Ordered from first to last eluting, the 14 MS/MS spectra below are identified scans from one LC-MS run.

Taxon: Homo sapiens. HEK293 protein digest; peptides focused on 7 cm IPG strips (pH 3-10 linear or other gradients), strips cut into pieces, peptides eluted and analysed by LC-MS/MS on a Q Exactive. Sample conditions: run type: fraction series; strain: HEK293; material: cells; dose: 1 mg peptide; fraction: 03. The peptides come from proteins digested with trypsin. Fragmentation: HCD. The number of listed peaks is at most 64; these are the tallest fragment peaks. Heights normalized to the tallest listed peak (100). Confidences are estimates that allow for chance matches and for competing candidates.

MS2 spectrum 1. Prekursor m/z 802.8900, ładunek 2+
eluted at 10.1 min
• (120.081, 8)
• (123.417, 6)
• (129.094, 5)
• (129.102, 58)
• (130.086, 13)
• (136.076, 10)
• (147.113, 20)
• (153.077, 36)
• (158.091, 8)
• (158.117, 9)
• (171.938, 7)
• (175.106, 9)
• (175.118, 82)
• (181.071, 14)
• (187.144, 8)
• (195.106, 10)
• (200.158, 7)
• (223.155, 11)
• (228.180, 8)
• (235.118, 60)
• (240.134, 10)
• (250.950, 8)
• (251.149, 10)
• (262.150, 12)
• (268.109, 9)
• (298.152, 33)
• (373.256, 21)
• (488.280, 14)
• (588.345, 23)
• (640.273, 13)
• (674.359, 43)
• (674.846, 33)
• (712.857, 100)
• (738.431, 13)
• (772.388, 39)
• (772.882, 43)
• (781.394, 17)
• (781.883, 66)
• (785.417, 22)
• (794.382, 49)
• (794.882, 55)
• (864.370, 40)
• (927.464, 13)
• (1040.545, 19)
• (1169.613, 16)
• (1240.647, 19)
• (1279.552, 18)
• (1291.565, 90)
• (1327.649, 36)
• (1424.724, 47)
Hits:
1. [+43.0058]-HPSAEQSSHIDVVR	0.99
Precursor mass error: -3.0 ppm; Source protein: Protein virilizer homolog (VIRMA, Q69YN4); Position in protein: 17-30; Residues whose order the peaks leave open: Q6-S8, H9-I10
Fragment ions:
153.077 a1
158.091 y1-NH3
175.118 y1
181.071 b1
373.256 y3
488.280 y4
712.857 y13(2+)
738.431 y6
794.382 precursor-NH3(2+)
794.882 precursor-NH3(2+) iso1
1040.545 y9
1169.613 y10
1240.647 y11
1327.649 y12
1424.724 y13

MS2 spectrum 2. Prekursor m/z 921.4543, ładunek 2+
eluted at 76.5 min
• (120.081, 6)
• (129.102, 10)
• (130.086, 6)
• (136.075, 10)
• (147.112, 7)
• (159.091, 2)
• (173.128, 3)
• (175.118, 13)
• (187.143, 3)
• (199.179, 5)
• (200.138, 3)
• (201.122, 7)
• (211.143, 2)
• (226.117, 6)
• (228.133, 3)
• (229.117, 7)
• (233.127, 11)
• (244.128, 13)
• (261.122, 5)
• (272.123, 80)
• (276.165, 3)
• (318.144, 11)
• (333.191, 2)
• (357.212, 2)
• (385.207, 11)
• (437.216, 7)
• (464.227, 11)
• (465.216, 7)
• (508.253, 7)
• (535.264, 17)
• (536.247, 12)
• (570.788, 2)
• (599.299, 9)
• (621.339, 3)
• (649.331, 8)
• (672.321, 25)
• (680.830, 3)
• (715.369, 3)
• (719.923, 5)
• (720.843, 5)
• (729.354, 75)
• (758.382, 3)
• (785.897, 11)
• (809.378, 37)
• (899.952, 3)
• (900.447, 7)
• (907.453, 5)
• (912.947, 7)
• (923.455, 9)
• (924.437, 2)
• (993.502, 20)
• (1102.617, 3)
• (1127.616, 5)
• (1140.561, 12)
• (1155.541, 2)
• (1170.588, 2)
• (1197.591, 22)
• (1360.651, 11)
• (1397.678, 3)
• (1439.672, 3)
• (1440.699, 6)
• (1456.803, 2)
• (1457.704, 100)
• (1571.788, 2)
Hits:
1. [+43.0058]-DLLPYGFAIHHAGMTR	0.99
Precursor mass error: -5.5 ppm; Source protein: U5 small nuclear ribonucleoprotein 200 kDa helicase (SNRNP200, O75643); Position in protein: 776-791; Residues whose order the peaks leave open: D1-L2, A8-I9, G13-M14
Fragment ions:
120.081 imm F
136.075 imm Y
175.118 y1
211.143 int. LP
233.127 int. PY-CO
244.128 a2
261.122 int. PY
272.123 b2
276.165 y2
318.144 int. PYG
357.212 a3
385.207 b3
464.227 y4
535.264 y5
536.247 int. PYGFA
570.788 y10(2+)
599.299 y11(2+)
649.331 int. PYGFAI
672.321 y6
680.830 y12(2+)
720.843 y13-NH3(2+)
729.354 y13(2+)
785.897 y14(2+)
809.378 y7
912.947 precursor-NH3(2+)
993.502 y9
1140.561 y10
1170.588 b10
1197.591 y11
1360.651 y12
1457.704 y13

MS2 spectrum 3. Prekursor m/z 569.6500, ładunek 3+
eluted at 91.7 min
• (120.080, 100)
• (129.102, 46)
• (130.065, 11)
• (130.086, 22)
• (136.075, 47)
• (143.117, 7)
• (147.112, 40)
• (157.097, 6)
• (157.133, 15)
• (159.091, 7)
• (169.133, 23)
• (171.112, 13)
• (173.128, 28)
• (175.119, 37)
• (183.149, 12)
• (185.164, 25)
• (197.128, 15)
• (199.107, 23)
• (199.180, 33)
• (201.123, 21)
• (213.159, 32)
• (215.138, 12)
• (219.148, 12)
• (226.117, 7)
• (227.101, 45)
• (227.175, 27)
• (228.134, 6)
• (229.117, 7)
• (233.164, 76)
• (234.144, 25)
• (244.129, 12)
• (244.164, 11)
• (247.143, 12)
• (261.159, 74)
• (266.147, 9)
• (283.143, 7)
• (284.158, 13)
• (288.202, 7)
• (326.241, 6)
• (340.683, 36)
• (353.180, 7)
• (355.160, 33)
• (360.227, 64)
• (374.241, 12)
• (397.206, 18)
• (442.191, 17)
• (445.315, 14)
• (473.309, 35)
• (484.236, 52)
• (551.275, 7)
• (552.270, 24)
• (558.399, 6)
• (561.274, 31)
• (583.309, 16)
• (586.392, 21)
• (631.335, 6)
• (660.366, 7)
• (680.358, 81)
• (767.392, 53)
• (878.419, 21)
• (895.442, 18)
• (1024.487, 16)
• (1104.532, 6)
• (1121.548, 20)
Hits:
1. LFVLLPEQSPVSYSK	0.99
Precursor mass error: -0.5 ppm; Source protein: Ubiquitin carboxyl-terminal hydrolase 47 (USP47, Q96K76); Position in protein: 824-838; Residues whose order the peaks leave open: L1-F2
Fragment ions:
120.080 imm F
129.102 y1-H2O
130.086 y1-NH3
136.075 imm Y
147.112 y1
169.133 int. PV-CO
185.164 int. VL-CO
197.128 int. PV
199.107 y3(2+)
199.180 int. LL-CO
213.159 int. VL
219.148 int. FV-CO
227.101 int. PE
227.175 int. LL
233.164 a2
234.144 y2
247.143 int. FV
261.159 b2
266.147 int. SPV-H2O
284.158 int. SPV
326.241 int. VLL
340.683 y6(2+)
355.160 int. PEQ
360.227 b3
397.206 y3
442.191 int. PEQS
445.315 a4
473.309 b4
484.236 y4
552.270 y10-H2O(2+)
558.399 a5
561.274 y10(2+)
583.309 y5
586.392 b5
680.358 y6
767.392 y7
878.419 y8-NH3
895.442 y8
1024.487 y9
1121.548 y10

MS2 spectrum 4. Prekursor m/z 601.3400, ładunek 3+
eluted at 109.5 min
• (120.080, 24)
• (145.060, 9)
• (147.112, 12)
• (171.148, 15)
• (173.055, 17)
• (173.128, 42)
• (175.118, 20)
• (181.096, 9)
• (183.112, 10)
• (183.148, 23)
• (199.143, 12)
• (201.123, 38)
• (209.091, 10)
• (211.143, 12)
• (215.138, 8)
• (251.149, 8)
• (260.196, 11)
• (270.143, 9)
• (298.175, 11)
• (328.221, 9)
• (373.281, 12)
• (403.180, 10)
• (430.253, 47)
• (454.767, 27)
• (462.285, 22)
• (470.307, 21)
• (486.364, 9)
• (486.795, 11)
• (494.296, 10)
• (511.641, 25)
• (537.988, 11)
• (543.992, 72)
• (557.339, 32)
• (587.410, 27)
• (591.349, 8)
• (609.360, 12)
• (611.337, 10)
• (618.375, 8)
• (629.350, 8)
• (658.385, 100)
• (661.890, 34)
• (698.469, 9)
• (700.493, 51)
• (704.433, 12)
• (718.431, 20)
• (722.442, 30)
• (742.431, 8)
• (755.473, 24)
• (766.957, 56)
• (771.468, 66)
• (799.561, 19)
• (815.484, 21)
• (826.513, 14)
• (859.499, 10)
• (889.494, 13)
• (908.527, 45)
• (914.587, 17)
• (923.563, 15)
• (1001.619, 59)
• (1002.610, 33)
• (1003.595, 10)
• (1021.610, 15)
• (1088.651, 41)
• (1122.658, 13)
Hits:
1. [+43.0058]-EPPLSLTIHLTSPVVR	0.99
Precursor mass error: -6.4 ppm; Source protein: Interleukin enhancer-binding factor 3 (ILF3, Q12906); Position in protein: 162-177; Residues whose order the peaks leave open: P13-V15
Fragment ions:
145.060 a1
173.055 b1
175.118 y1
298.175 int. PLS
328.221 int. LTI
454.767 y8(2+)
470.307 y4
511.641 y14(3+)
543.992 y15(3+)
557.339 y5
609.360 int. PPLSLT
618.375 y11(2+)
658.385 y6
661.890 y12(2+)
718.431 y13(2+)
766.957 y14(2+)
771.468 y7
815.484 y15(2+)
908.527 y8
1003.595 y9-H2O
1021.610 y9
1122.658 y10

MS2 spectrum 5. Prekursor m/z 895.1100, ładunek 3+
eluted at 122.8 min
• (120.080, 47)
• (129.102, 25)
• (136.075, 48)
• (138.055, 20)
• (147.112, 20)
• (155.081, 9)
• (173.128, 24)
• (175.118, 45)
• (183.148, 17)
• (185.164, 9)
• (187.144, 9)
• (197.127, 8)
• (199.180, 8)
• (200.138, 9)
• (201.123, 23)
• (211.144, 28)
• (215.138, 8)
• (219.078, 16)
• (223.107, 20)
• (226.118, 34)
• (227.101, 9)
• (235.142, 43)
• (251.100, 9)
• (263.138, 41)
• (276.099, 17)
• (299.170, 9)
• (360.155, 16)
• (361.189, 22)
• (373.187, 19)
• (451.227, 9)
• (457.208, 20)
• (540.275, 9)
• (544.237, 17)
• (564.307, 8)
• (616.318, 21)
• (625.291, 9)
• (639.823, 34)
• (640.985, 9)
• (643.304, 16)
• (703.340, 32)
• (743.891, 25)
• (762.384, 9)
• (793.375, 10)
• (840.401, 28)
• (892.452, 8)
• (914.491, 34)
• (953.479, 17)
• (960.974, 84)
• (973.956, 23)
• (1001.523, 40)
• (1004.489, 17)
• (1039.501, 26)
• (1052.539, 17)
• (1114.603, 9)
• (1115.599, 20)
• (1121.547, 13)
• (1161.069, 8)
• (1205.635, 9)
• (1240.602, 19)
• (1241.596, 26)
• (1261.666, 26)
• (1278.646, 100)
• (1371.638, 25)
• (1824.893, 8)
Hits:
1. YVLGQNSPPFDSVPEVIHYYTTR at M+1	0.90
Source protein: SH2 domain-containing adapter protein B (SHB, Q15464); Position in protein: 466-488; Residues whose order the peaks leave open: Y1-V2, L3-N6, P8-V13, P14-E15, Y20-T22
Fragment ions:
120.080 imm F
136.075 imm Y
175.118 y1
197.127 int. VP
227.101 int. PE
235.142 a2
263.138 b2
299.170 int. LGQ
360.155 int. PFD
457.208 int. PPFD
540.275 y4
544.237 int. PPFDS
639.823 y10(2+)
643.304 int. PPFDSV
703.340 y5
762.384 b7
840.401 y6
953.479 y7
960.974 y16(2+)
1004.489 y17(2+)
1052.539 y8
1278.646 y10
1824.893 b17-H2O

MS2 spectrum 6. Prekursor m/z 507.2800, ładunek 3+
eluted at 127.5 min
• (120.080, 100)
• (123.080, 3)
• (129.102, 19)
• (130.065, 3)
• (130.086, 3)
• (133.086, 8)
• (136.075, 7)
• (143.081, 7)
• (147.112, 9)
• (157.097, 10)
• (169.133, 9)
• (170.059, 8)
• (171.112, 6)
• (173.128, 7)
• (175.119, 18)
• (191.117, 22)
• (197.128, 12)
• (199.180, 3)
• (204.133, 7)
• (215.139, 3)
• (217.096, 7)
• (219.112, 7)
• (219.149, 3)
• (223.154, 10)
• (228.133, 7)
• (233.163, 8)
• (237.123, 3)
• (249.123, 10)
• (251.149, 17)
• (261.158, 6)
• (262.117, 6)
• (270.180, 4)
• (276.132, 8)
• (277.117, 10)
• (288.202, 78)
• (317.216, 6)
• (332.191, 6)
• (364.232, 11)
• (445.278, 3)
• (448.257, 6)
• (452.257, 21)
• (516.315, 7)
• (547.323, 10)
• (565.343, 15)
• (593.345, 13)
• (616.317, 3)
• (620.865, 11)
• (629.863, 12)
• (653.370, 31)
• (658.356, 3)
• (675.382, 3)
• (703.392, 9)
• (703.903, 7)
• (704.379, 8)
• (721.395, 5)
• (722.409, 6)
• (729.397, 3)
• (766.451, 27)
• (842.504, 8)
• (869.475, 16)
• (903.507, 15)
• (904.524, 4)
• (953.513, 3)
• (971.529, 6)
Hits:
1. [+43.0058]-AFELLHLHLDLR	0.99
Precursor mass error: -8.2 ppm; Source protein: Aminopeptidase B (RNPEP, Q9H4A4); Position in protein: 33-44; Residues whose order the peaks leave open: L9-D10
Fragment ions:
120.080 imm F
175.119 y1
223.154 int. LH-CO
249.123 int. FE-CO
251.149 int. LH
262.117 b2
277.117 int. FE
288.202 y2
364.232 int. LLH
452.257 y7(2+)
516.315 y4
565.343 y9(2+)
620.865 y10-H2O(2+)
629.863 y10(2+)
653.370 y5
703.392 y11(2+)
766.451 y6
903.507 y7

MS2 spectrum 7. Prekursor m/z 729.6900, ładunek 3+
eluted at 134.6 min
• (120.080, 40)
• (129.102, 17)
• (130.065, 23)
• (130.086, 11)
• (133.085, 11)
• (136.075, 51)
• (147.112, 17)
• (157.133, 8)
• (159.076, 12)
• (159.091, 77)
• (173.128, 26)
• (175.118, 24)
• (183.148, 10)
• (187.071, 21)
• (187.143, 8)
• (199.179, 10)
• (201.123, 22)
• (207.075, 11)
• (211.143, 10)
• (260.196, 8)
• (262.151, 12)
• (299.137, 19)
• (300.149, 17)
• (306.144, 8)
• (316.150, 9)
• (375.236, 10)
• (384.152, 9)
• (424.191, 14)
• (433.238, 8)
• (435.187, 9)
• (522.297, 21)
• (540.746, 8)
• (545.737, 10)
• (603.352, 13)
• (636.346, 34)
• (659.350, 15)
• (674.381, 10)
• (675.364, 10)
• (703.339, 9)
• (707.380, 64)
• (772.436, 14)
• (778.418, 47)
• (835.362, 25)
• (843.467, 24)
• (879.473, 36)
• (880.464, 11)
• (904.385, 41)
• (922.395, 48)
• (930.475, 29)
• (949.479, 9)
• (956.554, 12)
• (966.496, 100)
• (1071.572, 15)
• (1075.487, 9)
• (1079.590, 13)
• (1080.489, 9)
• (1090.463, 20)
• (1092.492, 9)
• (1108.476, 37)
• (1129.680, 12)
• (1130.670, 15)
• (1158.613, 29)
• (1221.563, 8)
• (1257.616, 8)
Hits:
1. [+43.0058]-VGSHPEGGASWLSTAANFLSR	0.99
Precursor mass error: -1.1 ppm; Source protein: Armadillo repeat-containing protein 1 (ARMC1, Q9NVT9); Position in protein: 258-278; Residues whose order the peaks leave open: V1-H4, P5-A9
Fragment ions:
120.080 imm F
159.076 int. AS
159.091 imm W
173.128 int. LS-CO
175.118 y1
187.071 int. EG
201.123 int. LS
262.151 y2
375.236 y3
424.191 b4
522.297 y4
545.737 b11-H2O(2+)
636.346 y5
707.380 y6
778.418 y7
835.362 b9
879.473 y8
904.385 b10-H2O
922.395 b10
949.479 y9-NH3
966.496 y9
1079.590 y10
1080.489 a11
1090.463 b11-H2O
1108.476 b11
1221.563 b12

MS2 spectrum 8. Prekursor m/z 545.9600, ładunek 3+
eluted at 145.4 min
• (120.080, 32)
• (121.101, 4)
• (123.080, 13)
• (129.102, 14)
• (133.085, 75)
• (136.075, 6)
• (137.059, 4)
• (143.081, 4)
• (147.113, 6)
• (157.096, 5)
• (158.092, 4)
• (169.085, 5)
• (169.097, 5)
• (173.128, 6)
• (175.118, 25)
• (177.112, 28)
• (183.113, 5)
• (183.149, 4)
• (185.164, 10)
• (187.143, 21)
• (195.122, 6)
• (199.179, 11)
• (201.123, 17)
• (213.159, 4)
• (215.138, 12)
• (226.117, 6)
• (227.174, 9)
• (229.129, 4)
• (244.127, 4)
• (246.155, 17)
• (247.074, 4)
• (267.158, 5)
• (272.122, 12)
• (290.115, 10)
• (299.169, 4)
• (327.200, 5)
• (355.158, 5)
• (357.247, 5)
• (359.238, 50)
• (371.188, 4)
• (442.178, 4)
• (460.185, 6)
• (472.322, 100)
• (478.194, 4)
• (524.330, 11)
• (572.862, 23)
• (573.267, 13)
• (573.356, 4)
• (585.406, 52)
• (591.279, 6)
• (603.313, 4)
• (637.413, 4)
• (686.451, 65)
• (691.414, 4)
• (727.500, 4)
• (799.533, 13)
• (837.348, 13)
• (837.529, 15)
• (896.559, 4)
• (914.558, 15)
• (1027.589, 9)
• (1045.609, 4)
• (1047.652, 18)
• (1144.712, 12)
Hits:
1. AAM[+15.9949]TSLMDLTLLLAR	0.99
Precursor mass error: -9.4 ppm; Source protein: Tubulin-specific chaperone D (TBCD, Q9BTW9); Position in protein: 874-888; Residues whose order the peaks leave open: T4-S5
Fragment ions:
143.081 b2
158.092 y1-NH3
173.128 int. SL-CO
175.118 y1
183.113 int. SL-H2O
187.143 int. LT-CO
199.179 int. LL-CO
201.123 int. SL
215.138 int. LT
226.117 b3-CH4SO
227.174 int. LL
229.129 y2-NH3
246.155 y2
247.074 int. MD
290.115 b3
359.238 y3
460.185 b5-H2O
472.322 y4
478.194 b5
573.267 b6-H2O
585.406 y5
591.279 b6
686.451 y6
799.533 y7
837.348 b8
896.559 y8-H2O
914.558 y8
1027.589 y9-H2O
1045.609 y9

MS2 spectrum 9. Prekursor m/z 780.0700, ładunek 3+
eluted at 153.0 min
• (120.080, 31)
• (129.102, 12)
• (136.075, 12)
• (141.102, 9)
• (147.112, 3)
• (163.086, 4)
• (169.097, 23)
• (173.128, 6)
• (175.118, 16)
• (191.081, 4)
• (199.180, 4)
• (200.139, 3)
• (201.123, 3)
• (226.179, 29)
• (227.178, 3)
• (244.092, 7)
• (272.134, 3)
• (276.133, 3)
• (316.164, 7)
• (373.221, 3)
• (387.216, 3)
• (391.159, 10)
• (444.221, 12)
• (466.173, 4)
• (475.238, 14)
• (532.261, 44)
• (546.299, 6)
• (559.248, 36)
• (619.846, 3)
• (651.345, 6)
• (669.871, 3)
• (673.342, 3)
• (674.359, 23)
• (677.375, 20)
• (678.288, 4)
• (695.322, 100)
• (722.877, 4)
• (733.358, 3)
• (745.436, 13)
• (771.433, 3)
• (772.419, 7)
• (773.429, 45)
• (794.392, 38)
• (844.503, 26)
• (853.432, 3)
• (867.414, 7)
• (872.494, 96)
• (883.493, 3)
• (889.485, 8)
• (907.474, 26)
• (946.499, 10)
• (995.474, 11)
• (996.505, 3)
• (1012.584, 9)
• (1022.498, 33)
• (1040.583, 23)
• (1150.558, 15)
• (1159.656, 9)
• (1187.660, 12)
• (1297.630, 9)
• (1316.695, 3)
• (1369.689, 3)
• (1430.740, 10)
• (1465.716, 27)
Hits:
1. FRLEQVVPAFQDLVYGWNR at M+1	0.90
Source protein: Nondiscriminating glutamyl-tRNA synthetase EARS2, mitochondrial (EARS2, Q5JPH6); Position in protein: 189-207; Residues whose order the peaks leave open: F1-E4, P8-A9, W17-N18
Fragment ions:
120.080 imm F
136.075 imm Y
141.102 int. PA-CO
169.097 int. PA
175.118 y1
244.092 int. QD
272.134 y2-NH3
276.133 int. FQ
316.164 int. PAF
387.216 b6(2+)
391.159 int. FQD
444.221 int. PAFQ
475.238 y3
532.261 y4
546.299 b4
559.248 int. PAFQD
674.359 b5
695.322 y5
733.358 y12(2+)
745.436 a6
772.419 b13(2+)
773.429 b6
794.392 y6
844.503 a7
872.494 b7
907.474 y7
1012.584 a9
1022.498 y8
1040.583 b9
1150.558 y9
1159.656 a10
1187.660 b10
1297.630 y10
1430.740 b12
1465.716 y12

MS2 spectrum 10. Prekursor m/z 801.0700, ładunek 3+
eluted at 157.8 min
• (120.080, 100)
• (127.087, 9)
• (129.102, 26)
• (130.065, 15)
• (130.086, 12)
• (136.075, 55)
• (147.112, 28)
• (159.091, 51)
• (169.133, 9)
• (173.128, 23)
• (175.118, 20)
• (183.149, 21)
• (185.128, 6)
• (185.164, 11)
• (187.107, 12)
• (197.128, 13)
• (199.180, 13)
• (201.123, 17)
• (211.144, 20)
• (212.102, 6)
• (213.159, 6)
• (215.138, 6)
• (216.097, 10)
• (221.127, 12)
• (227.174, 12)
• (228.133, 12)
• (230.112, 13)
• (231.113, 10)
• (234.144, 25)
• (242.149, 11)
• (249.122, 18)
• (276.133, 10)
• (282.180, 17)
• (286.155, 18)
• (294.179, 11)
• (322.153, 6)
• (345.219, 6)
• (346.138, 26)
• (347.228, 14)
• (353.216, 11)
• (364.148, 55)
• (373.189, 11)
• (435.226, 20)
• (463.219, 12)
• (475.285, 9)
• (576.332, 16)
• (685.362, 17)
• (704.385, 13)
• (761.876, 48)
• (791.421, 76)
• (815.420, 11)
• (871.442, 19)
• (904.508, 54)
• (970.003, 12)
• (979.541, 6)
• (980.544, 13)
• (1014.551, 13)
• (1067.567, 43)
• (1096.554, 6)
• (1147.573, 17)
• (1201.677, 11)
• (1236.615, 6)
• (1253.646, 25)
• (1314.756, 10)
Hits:
1. FTDVPLAAGFQ[+0.9840]WYLSQTQLSK	0.85
2. FTDVPLAAGFQWYLSQTQLSK at M+1	0.15
Precursor mass error: -5.0 ppm; Source protein: tRNA (guanosine(18)-2'-O)-methyltransferase TARBP1 (TARBP1, Q13395); Position in protein: 1383-1403; Residues whose order the peaks leave open: F1-T2, P5-A8, G9-Q11
Fragment ions under the best match:
120.080 imm F
129.102 y1-H2O
130.086 y1-NH3
136.075 imm Y
147.112 y1
159.091 imm W
169.133 int. VP-CO
173.128 int. LS-CO
183.149 int. PL-CO
185.128 int. LA
197.128 int. VP
201.123 int. LS
211.144 int. PL
212.102 int. QT-H2O
216.097 int. SQ
221.127 a2
230.112 int. QT
231.113 b2-H2O
234.144 y2
242.149 int. QL
249.122 b2
276.133 int. AGF
282.180 int. PLA
346.138 b3-H2O
347.228 y3
353.216 int. PLAA
364.148 b3
463.219 b4
475.285 y4
576.332 y5
704.385 y6
791.421 y7
815.420 b8
904.508 y8
970.003 y17(2+)
1067.567 y9
1236.615 y10-NH3
1253.646 y10

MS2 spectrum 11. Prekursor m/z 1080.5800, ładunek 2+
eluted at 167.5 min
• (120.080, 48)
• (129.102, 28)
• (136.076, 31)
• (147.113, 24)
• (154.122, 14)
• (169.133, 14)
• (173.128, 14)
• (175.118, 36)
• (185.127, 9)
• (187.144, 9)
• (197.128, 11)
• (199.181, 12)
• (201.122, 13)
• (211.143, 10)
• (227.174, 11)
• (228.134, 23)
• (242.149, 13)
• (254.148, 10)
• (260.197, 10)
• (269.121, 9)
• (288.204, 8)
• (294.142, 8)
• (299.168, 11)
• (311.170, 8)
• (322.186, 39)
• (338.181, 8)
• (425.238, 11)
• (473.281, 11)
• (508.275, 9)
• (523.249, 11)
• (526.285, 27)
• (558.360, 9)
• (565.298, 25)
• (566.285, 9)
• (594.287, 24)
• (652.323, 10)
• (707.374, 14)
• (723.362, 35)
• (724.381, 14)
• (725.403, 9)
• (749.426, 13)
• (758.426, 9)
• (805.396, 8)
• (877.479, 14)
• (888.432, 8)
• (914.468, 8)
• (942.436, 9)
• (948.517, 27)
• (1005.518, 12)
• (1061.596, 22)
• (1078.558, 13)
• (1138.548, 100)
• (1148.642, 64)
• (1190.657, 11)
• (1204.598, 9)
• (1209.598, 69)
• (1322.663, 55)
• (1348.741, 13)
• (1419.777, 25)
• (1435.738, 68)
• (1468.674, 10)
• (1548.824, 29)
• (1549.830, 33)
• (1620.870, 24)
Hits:
1. GPVTNAAILLAPVSMLSSDFR at M+1	0.90
Source protein: WD repeat-containing protein 18 (WDR18, Q9BV38); Position in protein: 311-331; Residues whose order the peaks leave open: G1-V3, T4-A7, P12-V13, S14-D19
Fragment ions:
120.080 imm F
175.118 y1
254.148 b3
322.186 y2
523.249 b6-NH3
594.287 b7-NH3
707.374 b8-NH3
724.381 b8
942.436 y8
1138.548 y10
1209.598 y11
1322.663 y12
1435.738 y13
1548.824 y14
1549.830 y14 iso1

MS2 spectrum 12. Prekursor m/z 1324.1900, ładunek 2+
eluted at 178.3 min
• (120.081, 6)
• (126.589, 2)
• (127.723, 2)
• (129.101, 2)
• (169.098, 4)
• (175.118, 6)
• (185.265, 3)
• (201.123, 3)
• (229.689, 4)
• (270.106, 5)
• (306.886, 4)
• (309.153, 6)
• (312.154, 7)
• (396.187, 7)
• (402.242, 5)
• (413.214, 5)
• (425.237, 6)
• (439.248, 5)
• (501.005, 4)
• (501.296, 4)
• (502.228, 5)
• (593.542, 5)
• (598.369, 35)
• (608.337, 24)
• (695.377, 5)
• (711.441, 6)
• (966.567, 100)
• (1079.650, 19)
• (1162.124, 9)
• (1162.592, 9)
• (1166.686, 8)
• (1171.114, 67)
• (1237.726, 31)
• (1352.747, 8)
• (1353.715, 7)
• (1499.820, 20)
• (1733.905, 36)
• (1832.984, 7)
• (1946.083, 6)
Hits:
1. FSAPPNSLVSFFDASLPGTLPVLNR at M+1	0.85
Source protein: Glutamyl-tRNA(Gln) amidotransferase subunit B, mitochondrial (GATB, O75879); Position in protein: 89-113; Residues whose order the peaks leave open: F1-A3, P4-S7, S10-F11, P17-T19, P21-V22, L23-N24
Fragment ions:
120.081 imm F
169.098 int. AP
175.118 y1
201.123 int. SL
309.153 int. PPN
396.187 int. PPNS
402.242 y3
598.369 y5
608.337 int. PPNSLV
711.441 y6
966.567 y9
1079.650 y10
1162.124 y22-H2O(2+)
1166.686 y11
1171.114 y22(2+)
1237.726 y12
1352.747 y13
1499.820 y14
1733.905 y16
1832.984 y17
1946.083 y18

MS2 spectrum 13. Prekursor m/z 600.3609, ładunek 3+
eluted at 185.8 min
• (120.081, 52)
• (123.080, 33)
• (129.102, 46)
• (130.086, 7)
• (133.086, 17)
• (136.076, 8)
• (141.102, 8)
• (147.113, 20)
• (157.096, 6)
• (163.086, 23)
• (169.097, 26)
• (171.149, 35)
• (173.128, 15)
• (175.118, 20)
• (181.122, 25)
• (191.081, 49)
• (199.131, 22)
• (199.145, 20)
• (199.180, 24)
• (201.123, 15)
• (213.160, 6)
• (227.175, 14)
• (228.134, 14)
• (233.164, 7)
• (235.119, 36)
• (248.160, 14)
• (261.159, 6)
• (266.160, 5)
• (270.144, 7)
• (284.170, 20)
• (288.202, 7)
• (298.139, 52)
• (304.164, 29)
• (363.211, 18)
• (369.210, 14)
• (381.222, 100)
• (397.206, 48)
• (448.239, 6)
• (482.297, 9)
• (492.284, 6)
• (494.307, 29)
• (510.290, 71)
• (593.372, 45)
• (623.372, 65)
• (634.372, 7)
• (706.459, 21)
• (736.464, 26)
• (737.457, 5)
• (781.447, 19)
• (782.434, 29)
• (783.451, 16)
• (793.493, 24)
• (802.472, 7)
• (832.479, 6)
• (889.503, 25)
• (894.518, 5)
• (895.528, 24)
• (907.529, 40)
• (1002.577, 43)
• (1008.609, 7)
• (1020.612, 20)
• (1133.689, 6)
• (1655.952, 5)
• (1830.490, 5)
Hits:
1. [+43.0058]-IPAEVLILNSIVLPHK	0.99
Precursor mass error: -6.0 ppm; Source protein: Mannose-1-phosphate guanylyltransferase regulatory subunit alpha (GMPPA, Q96IJ6); Position in protein: 393-408; Residues whose order the peaks leave open: P2-L6
Fragment ions:
129.102 a1
130.086 y1-NH3
147.113 y1
157.096 b1
266.160 y2-H2O
284.170 y2
298.139 int. PAE
363.211 y3-H2O
381.222 y3
397.206 int. PAEV
494.307 y4
510.290 int. PAEVL
593.372 y5
623.372 int. PAEVLI
706.459 y6
793.493 y7
907.529 y8
1020.612 y9
1133.689 y10

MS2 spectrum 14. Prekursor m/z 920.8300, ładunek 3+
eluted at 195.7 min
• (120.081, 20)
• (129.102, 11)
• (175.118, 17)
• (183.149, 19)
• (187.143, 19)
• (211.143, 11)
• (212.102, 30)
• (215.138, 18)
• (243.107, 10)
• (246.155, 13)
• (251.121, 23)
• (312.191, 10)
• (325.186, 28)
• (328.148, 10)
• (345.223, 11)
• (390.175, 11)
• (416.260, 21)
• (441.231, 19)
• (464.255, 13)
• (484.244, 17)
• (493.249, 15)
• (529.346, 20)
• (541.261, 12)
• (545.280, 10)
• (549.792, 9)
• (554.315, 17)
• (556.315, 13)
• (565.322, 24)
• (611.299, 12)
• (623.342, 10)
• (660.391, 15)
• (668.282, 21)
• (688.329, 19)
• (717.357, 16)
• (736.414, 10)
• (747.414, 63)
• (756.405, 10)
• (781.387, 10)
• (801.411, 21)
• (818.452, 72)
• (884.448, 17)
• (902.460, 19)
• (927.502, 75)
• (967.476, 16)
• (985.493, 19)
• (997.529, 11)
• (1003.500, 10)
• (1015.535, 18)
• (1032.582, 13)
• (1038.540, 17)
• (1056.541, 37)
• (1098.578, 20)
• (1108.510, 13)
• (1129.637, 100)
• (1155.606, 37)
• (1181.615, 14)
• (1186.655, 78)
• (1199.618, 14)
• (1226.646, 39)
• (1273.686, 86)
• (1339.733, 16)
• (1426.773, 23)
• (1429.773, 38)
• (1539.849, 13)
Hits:
1. LTPNISEFLTTIGVSGPLTASMIAVAR at M+1	0.90
Source protein: Transformation/transcription domain-associated protein (TRRAP, Q9Y4A5); Position in protein: 3731-3757; Residues whose order the peaks leave open: L1-T2, N4-F8, T10-I12, G13-V14, L18-T19, S21-M22
Fragment ions:
120.081 imm F
175.118 y1
183.149 int. PL-CO
187.143 a2
211.143 int. PL
212.102 int. PN
215.138 b2
246.155 y2
312.191 b3
325.186 int. PNI
345.223 y3
416.260 y4
529.346 y5
541.261 int. PNISE
556.315 y11-H2O(2+)
565.322 y11(2+)
688.329 int. PNISEF
747.414 y7
818.452 y8
884.448 b8-H2O
902.460 b8
997.529 b9-H2O
1015.535 b9
1032.582 y10
1098.578 b10-H2O
1129.637 y11
1186.655 y12
1199.618 b11-H2O
1273.686 y13
1429.773 y15